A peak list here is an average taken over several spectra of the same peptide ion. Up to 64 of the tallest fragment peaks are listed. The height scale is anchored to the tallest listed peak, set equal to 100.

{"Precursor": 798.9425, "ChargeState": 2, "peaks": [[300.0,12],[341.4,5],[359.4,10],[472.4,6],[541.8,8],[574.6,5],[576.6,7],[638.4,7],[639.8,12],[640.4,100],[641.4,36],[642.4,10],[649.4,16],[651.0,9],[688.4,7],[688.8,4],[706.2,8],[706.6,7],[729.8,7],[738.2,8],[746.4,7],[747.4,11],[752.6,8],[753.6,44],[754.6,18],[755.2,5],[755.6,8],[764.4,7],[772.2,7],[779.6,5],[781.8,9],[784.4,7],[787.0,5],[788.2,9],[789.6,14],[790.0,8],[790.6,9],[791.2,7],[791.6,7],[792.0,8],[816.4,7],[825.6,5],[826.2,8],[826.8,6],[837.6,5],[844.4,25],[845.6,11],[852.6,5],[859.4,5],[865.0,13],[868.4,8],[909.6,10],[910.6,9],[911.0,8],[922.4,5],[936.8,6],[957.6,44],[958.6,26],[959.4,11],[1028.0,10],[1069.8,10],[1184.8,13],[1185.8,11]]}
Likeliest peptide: DALIDC[Carbamidomethyl]GVIPALLAR
Reliability: 99%
Modified residues: carbamidomethylation on C6; Formula: C70H121N19O21S; Monoisotopic mass: 1595.8705 Da; Share of listed intensity explained: 57%; Residues the ladder does not order: D1-A2, P10-A11, L13-R15
Matched peaks:
| m/z | ion |
|---|---|
| 359.4 | y3 |
| 472.4 | y4 |
| 640.4 | y6 |
| 753.6 | y7 |
| 852.6 | y8 |
| 909.6 | y9 |
| 1069.8 | y10 |
| 1184.8 | y11 |
| 649.4 | y12++ |
| 706.2 | y13++ |
| 300.0 | b3 |
| 688.4 | b6 |
| 844.4 | b8 |
| 957.6 | b9 |
| 341.4 | y3-H2O |
| 790.0 | precursor-H2O++ |
| 641.4 | y6 M+1 |
| 754.6 | y7 M+1 |
| 845.6 | b8 M+1 |
| 958.6 | b9 M+1 |
| 1185.8 | y11 M+1 |

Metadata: Sample origin: Danio rerio. Spectra were acquired by CID fragmentation. The fragment scans are low resolution (about ±0.5 m/z).